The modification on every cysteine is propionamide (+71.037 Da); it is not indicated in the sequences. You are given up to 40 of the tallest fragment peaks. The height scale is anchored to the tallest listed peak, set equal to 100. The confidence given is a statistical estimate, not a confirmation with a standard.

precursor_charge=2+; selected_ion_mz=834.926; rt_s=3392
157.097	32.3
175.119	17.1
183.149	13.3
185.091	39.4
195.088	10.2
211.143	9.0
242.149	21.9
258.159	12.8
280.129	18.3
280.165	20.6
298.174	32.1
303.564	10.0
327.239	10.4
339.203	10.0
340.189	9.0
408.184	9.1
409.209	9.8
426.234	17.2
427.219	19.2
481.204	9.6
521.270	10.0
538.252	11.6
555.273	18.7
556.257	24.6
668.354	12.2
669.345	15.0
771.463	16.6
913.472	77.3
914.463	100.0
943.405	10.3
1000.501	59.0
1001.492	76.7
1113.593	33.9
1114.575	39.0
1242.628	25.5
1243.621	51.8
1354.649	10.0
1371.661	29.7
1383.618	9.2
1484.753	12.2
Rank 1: SPLQ[Deamidated]ELSPAQEEALR [0.80]; alternatively SPLQELSPAQ[Deamidated]EEALR [0.05]
These differ only in where the modification sits.
Protein: 4-hydroxy-2-oxoglutarate aldolase, mitochondrial (HOGA1, Q0P5I5) | Residues: 304-318 | Species: Bos taurus
Ions assigned (first sequence): 175.119 (y1), 913.472 (y8), 1000.501 (y9), 1113.593 (y10), 1242.628 (y11), 1371.661 (y12), 1484.753 (y13), 185.091 (b2), 298.174 (b3), 427.219 (b4), 556.257 (b5), 669.345 (b6), 1354.649 (y12-NH3), 280.165 (b3-H2O), 409.209 (b4-H2O), 538.252 (b5-H2O), 157.097 (a2), 183.149 (internal PL-CO), 211.143 (internal PL)

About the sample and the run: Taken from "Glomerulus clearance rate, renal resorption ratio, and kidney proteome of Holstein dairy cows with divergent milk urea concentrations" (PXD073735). Taxon: Bos taurus. Sample details: strain: German Holstein; material: kidney cortex and medulla; medium: total mixed ration, 15% crude protein. Peptides were generated by digestion with trypsin. Acquired on Q Exactive HF.